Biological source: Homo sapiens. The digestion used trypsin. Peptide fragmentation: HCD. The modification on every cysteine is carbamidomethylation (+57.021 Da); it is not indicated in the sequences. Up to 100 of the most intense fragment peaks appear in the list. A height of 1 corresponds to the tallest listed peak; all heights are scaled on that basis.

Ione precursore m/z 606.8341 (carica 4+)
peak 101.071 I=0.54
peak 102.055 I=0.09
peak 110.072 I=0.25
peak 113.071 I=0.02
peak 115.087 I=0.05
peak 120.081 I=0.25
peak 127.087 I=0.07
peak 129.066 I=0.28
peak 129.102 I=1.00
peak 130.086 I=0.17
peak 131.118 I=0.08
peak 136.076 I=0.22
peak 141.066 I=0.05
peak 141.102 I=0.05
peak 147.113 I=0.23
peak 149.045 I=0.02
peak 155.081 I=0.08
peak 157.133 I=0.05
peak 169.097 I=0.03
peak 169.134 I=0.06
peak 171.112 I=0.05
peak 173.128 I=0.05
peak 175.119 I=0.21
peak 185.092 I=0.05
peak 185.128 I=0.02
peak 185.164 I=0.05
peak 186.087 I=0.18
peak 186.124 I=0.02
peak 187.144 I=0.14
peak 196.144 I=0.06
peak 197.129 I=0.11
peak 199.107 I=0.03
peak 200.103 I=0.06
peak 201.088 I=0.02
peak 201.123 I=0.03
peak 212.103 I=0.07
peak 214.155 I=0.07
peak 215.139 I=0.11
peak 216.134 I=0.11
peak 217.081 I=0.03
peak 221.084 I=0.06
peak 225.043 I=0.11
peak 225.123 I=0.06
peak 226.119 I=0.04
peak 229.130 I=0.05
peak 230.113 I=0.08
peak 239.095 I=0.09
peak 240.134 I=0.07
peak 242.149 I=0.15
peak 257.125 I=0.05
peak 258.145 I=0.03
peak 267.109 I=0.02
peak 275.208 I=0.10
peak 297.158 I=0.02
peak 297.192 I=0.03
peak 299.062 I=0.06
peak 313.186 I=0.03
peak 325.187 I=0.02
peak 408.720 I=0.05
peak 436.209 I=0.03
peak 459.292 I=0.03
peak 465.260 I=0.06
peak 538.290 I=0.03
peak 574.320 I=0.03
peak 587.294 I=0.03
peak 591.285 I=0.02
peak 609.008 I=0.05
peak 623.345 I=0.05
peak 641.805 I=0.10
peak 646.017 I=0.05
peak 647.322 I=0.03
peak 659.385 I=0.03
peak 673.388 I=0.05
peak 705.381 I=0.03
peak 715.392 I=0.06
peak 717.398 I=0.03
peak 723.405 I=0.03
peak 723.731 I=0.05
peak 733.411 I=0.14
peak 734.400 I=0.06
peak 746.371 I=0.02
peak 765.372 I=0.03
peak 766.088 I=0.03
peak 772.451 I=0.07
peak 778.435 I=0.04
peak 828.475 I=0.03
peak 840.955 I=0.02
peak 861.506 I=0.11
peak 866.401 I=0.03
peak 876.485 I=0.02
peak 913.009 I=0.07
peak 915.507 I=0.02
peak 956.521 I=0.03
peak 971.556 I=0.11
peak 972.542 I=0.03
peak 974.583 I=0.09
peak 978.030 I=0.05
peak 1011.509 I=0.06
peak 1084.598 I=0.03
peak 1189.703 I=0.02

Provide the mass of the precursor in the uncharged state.
From (m/z − 1.00728) × 4 we get 2423.307 Da.

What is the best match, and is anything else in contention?
GAGATLEHQQEISKIKSELEKK
Conf.: high, 99%

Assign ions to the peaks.
a2 101.071; imm E 102.055; imm H 110.072; b2 129.066; y1-18 129.102; y1-17 130.086; y1 147.113; b3 186.087; internal AGA 200.103; internal GAT-18 212.103; y5(3+) 216.134; a4 229.130; internal GAT 230.113; b4 257.125; y2 275.208; y15(3+) 609.008; y6-18 715.392; y18(3+) 723.405; y6 733.411; y20(3+) 766.088; y7 861.506; y15(2+) 913.009; y8 974.583; y18(2+) 1084.598; y10 1189.703

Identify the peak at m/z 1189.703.
m/z 1189.703 is y10: the last 10 residues (SKIKSELEKK), charge 1+.